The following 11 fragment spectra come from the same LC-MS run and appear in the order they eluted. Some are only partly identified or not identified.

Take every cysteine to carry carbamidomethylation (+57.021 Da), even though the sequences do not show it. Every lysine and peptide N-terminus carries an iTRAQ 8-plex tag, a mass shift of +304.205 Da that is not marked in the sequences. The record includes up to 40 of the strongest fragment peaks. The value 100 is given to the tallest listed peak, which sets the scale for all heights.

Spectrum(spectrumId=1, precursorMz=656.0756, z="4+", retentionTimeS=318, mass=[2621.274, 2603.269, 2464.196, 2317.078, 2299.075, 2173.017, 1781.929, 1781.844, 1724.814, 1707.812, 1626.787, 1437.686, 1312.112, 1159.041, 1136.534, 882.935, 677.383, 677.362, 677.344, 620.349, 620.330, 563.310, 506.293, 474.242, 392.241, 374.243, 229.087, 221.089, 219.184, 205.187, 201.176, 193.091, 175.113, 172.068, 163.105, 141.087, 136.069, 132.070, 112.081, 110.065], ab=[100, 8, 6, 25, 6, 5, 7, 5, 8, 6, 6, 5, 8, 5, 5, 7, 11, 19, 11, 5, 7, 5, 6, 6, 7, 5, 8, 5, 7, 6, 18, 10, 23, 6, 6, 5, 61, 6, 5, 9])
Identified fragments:
| m/z | ion |
|---|---|
| 563.310 | b3 |
| 620.330 | b4 |
| 677.344 | b16 3+ |
| 2173.017 | y19 |
ID: GSNGTPENRIGM[Oxidation]HDSRNSSER
Conf.: uncertain
Observed mass: 2620.273 Da

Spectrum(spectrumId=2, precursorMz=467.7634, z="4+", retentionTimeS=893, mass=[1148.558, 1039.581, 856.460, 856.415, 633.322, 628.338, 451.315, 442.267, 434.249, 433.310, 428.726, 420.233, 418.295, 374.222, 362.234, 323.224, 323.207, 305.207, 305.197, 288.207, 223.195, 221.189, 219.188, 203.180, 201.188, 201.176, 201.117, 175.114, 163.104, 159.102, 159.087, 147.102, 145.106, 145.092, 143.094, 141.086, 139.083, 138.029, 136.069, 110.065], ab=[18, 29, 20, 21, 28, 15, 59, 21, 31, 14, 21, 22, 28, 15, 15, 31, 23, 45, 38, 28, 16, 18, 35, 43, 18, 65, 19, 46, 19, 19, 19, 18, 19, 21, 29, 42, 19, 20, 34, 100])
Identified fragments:
| m/z | ion |
|---|---|
| 428.726 | b5 2+ |
| 433.310 | y1-H2O |
| 442.267 | b1 |
| 451.315 | y1 |
| 628.338 | b3 |
| 856.460 | b5 |
| 1148.558 | b7 |
ID: HGEIDYEAVVK
Conf.: probable
Calculated monoisotopic mass: 1867.0301 Da
Observed mass: 1867.024 Da
Residues whose order the peaks leave open: G2-E3, I4-D5, Y6-E7, A8-V10

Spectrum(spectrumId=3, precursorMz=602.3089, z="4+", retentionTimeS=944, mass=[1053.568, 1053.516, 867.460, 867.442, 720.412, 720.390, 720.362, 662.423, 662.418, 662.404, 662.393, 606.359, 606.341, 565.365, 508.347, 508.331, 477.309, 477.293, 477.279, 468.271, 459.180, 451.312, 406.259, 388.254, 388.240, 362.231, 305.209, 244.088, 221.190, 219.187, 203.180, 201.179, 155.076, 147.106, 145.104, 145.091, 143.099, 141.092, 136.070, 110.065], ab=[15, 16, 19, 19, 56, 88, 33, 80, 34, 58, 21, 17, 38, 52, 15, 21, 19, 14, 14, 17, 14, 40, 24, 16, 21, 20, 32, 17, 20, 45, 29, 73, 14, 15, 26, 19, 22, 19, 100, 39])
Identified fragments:
| m/z | ion |
|---|---|
| 406.259 | b1 |
| 451.312 | y1 |
| 477.293 | b2 |
| 508.347 | y2 |
| 565.365 | y3 |
| 606.341 | b3 |
| 662.418 | y4 |
| 720.390 | b4 |
| 867.460 | b5 |
ID: TAENFANATGDQGYPGGK
Conf.: secure
Calculated monoisotopic mass: 2405.2073 Da
Source protein: Chlorophyll a-b binding protein, chloroplastic (Ahy_B10g101278, A0A444WZ23)
Observed mass: 2405.206 Da
Residues whose order the peaks leave open: A6-Y14

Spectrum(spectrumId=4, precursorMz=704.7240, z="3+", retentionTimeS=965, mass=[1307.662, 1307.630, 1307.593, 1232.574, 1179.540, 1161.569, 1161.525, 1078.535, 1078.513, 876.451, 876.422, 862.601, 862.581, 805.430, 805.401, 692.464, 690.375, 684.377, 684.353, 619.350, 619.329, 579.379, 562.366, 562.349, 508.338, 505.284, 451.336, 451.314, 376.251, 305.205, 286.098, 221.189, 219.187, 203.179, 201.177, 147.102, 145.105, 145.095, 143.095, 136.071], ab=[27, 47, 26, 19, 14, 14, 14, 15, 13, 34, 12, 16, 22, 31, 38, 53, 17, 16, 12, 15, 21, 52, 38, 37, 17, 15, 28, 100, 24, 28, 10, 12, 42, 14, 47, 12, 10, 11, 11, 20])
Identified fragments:
| m/z | ion |
|---|---|
| 376.251 | b1 |
| 451.314 | y1 |
| 505.284 | b2 |
| 562.349 | y2-NH3 |
| 579.379 | y2 |
| 619.329 | b3 |
| 690.375 | b4 |
| 692.464 | y3 |
| 805.401 | b5 |
| 862.581 | y5 |
| 876.451 | b6 |
| 1078.513 | b8 |
| 1161.525 | b9-H2O |
| 1179.540 | b9 |
| 1232.574 | b10-H2O |
| 1307.593 | b11 |
ID: AENADASDTAGLLQK
Conf.: secure
Calculated monoisotopic mass: 2111.1320 Da
Source protein: RanBD1 domain-containing protein (Ahy_A05g021797, A0A445CYJ3)
Observed mass: 2111.150 Da
Residues whose order the peaks leave open: S7-D8

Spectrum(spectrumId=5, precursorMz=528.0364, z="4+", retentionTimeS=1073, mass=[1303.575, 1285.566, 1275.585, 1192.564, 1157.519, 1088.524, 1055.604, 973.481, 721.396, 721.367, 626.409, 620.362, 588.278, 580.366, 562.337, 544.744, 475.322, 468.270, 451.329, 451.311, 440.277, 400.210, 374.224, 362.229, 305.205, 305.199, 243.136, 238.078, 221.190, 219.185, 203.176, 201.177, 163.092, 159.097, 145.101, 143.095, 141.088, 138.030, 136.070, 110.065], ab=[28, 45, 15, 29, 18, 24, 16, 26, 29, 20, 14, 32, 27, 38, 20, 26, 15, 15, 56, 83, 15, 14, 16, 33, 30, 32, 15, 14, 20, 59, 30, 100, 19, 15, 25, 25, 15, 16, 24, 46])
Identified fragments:
| m/z | ion |
|---|---|
| 362.229 | b1 |
| 451.311 | y1 |
| 544.744 | b7 2+ |
| 580.366 | y2 |
| 588.278 | b8 2+ |
| 721.396 | b4 |
| 973.481 | b6 |
| 1157.519 | b8-H2O |
| 1275.585 | a9 |
| 1285.566 | b9-H2O |
| 1303.575 | b9 |
ID: GPFDHDDSQILEK
Conf.: secure
Calculated monoisotopic mass: 2108.1000 Da
Observed mass: 2108.116 Da
Residues whose order the peaks leave open: P2-D4, H5-D6

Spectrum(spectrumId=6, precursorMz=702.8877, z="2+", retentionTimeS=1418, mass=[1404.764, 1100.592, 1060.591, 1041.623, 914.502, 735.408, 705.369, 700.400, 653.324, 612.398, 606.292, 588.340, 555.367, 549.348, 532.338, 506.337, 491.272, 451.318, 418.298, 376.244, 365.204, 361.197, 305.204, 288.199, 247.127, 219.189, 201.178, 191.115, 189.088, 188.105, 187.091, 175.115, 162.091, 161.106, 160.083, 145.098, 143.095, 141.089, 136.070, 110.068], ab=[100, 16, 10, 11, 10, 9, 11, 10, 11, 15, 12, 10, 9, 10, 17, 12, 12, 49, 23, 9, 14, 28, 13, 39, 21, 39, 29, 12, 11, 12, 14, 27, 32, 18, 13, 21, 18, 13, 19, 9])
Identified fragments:
| m/z | ion |
|---|---|
| 175.115 | y1 |
| 361.197 | y2 |
| 376.244 | b1 |
| 491.272 | b2 |
| 606.292 | b3 |
| 705.369 | b4 |
ID: ADDVPLEWR
Conf.: probable
Calculated monoisotopic mass: 1403.7352 Da
Observed mass: 1403.761 Da
Residues whose order the peaks leave open: P5-E7

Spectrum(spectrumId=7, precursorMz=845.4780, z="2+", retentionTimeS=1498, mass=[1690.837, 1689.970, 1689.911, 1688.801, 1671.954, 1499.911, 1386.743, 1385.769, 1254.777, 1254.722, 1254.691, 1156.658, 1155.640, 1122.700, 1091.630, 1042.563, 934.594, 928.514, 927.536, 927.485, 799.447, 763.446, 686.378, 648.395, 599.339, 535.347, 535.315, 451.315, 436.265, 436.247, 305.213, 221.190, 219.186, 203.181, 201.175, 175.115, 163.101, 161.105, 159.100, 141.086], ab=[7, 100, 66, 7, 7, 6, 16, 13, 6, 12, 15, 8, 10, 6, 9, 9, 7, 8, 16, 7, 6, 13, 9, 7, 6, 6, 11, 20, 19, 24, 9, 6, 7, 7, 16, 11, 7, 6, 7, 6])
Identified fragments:
| m/z | ion |
|---|---|
| 175.115 | y1 |
| 436.247 | b1 |
| 535.315 | b2 |
| 648.395 | b3 |
| 763.446 | b4 |
| 799.447 | y7 |
| 927.485 | y8 |
| 1254.691 | y11 |
| 1689.911 | p |
ID: MVLDQLSPNNVR
Conf.: probable
Calculated monoisotopic mass: 1688.9186 Da
Observed mass: 1688.941 Da
Residues whose order the peaks leave open: L6-V11

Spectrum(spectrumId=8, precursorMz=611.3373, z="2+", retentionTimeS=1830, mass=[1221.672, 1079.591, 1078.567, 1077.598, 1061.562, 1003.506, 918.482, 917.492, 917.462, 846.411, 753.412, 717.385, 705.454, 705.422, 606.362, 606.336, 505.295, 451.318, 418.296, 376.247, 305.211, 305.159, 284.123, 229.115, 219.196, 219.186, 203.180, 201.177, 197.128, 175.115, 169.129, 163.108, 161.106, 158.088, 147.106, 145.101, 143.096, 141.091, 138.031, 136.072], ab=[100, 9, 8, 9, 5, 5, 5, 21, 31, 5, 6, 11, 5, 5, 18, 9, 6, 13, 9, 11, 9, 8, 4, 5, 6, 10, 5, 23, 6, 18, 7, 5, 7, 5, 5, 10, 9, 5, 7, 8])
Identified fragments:
| m/z | ion |
|---|---|
| 305.159 | y2-NH3 |
| 305.211 | tag ion |
| 376.247 | b1 |
| 505.295 | b2 |
| 606.336 | b3 |
| 717.385 | y5 |
| 753.412 | b4 |
| 846.411 | y6 |
ID: AETFFFR
Conf.: probable
Calculated monoisotopic mass: 1220.6497 Da
Source protein: Cupin type-1 domain-containing protein (Ahy_B06g079954, A0A444YGS2)
Observed mass: 1220.660 Da
Residues whose order the peaks leave open: F5-R7

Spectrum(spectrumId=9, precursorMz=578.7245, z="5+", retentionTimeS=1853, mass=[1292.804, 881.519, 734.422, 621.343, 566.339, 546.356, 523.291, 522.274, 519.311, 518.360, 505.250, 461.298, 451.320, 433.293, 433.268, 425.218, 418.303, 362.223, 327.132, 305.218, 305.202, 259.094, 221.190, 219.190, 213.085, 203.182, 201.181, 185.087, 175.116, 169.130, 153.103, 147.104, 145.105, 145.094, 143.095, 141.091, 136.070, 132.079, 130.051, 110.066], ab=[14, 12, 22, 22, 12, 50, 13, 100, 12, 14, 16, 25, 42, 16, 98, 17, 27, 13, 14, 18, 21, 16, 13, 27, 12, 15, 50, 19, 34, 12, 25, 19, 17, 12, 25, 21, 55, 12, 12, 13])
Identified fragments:
| m/z | ion |
|---|---|
| 175.116 | y1 |
| 327.132 | PDN internal |
| 425.218 | y3 |
| 433.268 | b1 |
| 505.250 | y4-NH3 |
| 518.360 | a2 |
| 522.274 | y4 |
| 546.356 | b2 |
| 621.343 | y5 |
| 734.422 | y6 |
| 1292.804 | b7 |
ID: QLVASGKPDNFGGEFLVPSYR
Conf.: probable
Calculated monoisotopic mass: 2888.5646 Da
Observed mass: 2888.586 Da
Residues whose order the peaks leave open: V3-K7, P8-F15, S19-Y20

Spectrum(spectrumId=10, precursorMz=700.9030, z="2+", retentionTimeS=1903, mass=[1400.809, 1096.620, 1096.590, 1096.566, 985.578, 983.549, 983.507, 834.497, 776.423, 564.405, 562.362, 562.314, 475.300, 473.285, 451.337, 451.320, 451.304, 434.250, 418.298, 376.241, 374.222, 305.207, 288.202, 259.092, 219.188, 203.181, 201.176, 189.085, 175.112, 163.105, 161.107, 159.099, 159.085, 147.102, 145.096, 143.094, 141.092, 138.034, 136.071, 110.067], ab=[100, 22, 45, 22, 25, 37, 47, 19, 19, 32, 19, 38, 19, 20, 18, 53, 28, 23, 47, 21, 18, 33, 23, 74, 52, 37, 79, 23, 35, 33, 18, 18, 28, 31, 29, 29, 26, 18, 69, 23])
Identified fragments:
| m/z | ion |
|---|---|
| 374.222 | y4 |
| 418.298 | b1 |
| 473.285 | y5 |
| 983.507 | y9 |
ID: IYAFEVAAGR
Conf.: probable
Calculated monoisotopic mass: 1399.7767 Da
Source protein: AP-4 complex subunit epsilon (Ahy_Scaffold1g107287, A0A444WV44)
Observed mass: 1399.791 Da
Residues whose order the peaks leave open: Y2-E5, A7-R10

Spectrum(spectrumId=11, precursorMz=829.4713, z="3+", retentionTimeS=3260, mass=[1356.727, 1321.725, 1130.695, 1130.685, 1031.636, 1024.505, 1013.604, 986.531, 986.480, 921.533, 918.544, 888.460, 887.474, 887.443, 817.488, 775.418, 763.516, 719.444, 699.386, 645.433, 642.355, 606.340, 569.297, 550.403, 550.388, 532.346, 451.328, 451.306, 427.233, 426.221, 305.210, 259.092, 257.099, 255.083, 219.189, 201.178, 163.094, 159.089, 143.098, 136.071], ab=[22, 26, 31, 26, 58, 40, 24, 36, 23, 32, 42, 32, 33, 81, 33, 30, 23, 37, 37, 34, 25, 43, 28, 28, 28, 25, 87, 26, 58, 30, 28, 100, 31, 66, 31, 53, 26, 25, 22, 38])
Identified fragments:
| m/z | ion |
|---|---|
| 532.346 | b2 |
| 642.355 | y6 |
| 645.433 | b3 |
| 699.386 | y7 |
| 817.488 | b5 |
| 887.443 | y9 |
| 918.544 | b6 |
| 986.531 | y10 |
| 1013.604 | b7-H2O |
| 1031.636 | b7 |
| 1130.685 | b8 |
| 1356.727 | y13 |
ID: NLLGDTIVEIQVGMGPAGELR
Conf.: probable
Calculated monoisotopic mass: 2485.3517 Da
Source protein: Beta-amylase (Ahy_A05g022621, A0A445D153)
Observed mass: 2485.392 Da
Residues whose order the peaks leave open: N1-L2, G4-D5, E9-Q11, G13-M14, P16-R21

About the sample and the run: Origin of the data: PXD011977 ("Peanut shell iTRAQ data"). Sampled organism(s): Arachis hypogaea. Sample details: run type: fraction series; material: shell; extract: high-pH reversed-phase peptide fraction; itraq channels: mixed treatment conditions. Protease used: trypsin. MS instrument: TripleTOF 5600.